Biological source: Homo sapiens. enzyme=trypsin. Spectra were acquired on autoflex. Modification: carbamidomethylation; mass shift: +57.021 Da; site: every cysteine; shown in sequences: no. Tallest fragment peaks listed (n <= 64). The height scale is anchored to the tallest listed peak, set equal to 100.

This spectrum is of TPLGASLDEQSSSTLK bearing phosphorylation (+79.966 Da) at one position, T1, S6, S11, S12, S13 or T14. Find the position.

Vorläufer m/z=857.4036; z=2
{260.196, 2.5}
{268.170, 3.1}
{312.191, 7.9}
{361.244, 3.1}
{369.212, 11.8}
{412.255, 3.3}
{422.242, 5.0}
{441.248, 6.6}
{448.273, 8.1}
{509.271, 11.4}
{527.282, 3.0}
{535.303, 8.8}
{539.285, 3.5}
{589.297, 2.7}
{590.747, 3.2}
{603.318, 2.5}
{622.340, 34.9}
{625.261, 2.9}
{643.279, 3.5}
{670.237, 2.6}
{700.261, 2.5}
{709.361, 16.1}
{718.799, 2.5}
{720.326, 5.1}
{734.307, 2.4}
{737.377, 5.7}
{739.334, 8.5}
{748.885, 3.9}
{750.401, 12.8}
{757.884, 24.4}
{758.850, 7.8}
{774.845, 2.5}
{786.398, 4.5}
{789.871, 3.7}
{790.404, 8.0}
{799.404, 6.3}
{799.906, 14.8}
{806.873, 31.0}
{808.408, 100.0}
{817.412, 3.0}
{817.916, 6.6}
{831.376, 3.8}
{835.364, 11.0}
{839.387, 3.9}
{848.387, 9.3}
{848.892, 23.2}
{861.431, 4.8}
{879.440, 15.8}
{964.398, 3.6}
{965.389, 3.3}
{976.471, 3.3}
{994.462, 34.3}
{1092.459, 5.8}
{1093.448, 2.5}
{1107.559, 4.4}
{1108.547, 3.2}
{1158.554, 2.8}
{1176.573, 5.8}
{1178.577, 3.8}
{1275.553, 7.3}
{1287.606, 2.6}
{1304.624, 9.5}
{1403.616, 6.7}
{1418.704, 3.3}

The peptide is TPLGAS(ph)LDEQSSSTLK, with the modification on S6. The fragment evidence, b3 at 312.191, b4 at 369.212 and y15++ at 806.873, agrees with S6 but not with T1. S6, not S11, is consistent with y6 at 622.340, y8 at 879.440 and y9 at 994.462. Fits S6, not S12: y6 at 622.340, y8 at 879.440 and y9 at 994.462.

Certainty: 0.99
Peak annotations: 260.196: y2, 361.244: y3, 448.273: y4, 535.303: y5, 622.340: y6, 750.401: y7, 879.440: y8, 994.462: y9, 1107.559: y10, 806.873: y15++, 312.191: b3, 369.212: b4, 720.326: b7, 835.364: b8, 964.398: b9, 1092.459: b10, 861.431: y8-H2O, 1176.573: y11-H3PO4, 1304.624: y13-H3PO4, 709.361: y14-H3PO4++, 757.884: y15-H3PO4++, 422.242: b5-H2O, 509.271: b6-H3PO4, 737.377: b8-H3PO4, 808.408: p-H3PO4++, 848.387: p-H2O++, 848.892: p-NH3++